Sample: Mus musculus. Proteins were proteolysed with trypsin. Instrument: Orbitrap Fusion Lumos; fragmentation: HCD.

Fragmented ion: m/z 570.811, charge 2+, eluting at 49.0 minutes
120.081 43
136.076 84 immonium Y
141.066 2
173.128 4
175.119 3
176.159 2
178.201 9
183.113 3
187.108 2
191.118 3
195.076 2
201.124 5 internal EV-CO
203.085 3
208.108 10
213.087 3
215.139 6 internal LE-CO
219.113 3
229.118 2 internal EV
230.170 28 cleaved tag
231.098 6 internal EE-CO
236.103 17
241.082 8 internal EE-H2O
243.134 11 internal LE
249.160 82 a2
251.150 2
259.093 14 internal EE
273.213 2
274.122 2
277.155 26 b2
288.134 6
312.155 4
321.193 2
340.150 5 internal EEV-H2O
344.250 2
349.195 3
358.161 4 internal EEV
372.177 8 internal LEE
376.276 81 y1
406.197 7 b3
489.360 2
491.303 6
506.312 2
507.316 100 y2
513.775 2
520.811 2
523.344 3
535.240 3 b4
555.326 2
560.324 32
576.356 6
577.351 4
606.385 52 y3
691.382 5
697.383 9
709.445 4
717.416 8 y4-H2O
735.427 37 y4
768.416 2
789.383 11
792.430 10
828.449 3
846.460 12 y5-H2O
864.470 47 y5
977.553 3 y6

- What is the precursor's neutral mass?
  It comes to 1139.607 Da, via (m/z − 1.00728) × 2.

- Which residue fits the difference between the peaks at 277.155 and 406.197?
  Gap of 129.042 observed, consistent with residue mass 129.043 for glutamate (E).

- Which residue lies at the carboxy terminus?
  Lysine (K).

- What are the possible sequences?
  YLEEVMK[TMT6plex]
Estimated probability: 99%

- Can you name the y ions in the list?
  y1, y2, y3, y4, y5 and y6.